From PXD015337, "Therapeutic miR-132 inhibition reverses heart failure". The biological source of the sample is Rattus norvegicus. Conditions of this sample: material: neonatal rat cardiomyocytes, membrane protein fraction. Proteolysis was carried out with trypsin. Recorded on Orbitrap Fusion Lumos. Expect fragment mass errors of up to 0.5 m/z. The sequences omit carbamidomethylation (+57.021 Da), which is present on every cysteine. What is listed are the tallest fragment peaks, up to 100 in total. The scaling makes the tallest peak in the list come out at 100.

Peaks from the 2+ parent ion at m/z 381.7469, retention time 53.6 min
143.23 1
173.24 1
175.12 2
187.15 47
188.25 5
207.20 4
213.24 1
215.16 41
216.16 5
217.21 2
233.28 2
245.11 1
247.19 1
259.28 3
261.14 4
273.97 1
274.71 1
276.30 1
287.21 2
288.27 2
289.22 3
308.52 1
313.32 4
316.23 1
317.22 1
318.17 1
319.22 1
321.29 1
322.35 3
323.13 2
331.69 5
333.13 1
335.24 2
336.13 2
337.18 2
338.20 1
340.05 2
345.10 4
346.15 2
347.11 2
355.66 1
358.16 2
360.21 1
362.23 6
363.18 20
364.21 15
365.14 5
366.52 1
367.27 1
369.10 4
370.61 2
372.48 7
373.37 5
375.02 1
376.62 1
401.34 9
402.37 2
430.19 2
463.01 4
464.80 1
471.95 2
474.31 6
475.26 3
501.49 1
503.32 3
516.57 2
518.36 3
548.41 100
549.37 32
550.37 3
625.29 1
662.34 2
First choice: GVKFALK (0.75)
Precursor neutral mass: 761.479 Da
Explained peaks:
ion	m/z
b5	503.32
y3-H2O	313.32